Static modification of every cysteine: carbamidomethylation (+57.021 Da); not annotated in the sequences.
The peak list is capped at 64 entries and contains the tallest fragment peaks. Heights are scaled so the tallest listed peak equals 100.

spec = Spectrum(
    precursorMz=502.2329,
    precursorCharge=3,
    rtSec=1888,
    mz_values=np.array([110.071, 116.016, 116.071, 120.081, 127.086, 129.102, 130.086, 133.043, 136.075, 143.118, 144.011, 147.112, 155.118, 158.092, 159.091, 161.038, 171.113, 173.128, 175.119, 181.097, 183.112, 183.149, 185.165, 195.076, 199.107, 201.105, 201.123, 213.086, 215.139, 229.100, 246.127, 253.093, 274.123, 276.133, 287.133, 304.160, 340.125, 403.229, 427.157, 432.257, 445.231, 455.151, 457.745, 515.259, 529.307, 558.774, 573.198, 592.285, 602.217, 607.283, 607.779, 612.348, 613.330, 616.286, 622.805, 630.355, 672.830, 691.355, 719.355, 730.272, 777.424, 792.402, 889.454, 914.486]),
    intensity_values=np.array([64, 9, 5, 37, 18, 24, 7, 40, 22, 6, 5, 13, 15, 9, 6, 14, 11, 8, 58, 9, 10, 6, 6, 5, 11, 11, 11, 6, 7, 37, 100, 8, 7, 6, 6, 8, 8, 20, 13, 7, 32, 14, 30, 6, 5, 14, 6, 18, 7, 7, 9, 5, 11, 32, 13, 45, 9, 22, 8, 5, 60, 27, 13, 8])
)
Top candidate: CLDSDHFQVVER
Confidence: high
Formula: C63H97N19O22S | Mass error: -0.5 ppm | Cleavages seen: 10 of 11 | Protein: Serine/threonine protein phosphatase 2A regulatory subunit (PTTT1_LOCUS55656, A0A8J9SHK1) | Organism: Phaeodactylum tricornutum | Order not fixed by the main ion series: Q8-V9
Peak annotations: y1 (175.12), y2 (304.16), y3 (403.23), y5 (630.36), y6 (777.42), y7 (914.49), y7++ (457.75), y8++ (515.26), y9++ (558.77), y10++ (616.29), y11++ (672.83), b2 (274.12), y1-NH3 (158.09), y2-NH3 (287.13), y5-H2O (612.35), y5-NH3 (613.33), y10-H2O++ (607.28), y10-NH3++ (607.78), b5-H2O (573.20), a1 (133.04), a2 (246.13), DH internal (253.09), FQ internal (276.13), SDH internal (340.13), DSDH internal (455.15), imm H (110.07), imm F (120.08)

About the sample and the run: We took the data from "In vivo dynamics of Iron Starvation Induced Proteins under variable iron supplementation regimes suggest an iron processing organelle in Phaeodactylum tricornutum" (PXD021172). Species: Phaeodactylum tricornutum. The sample: material: cells. Proteolysis: trypsin. The mass spectrometer was Q Exactive Plus.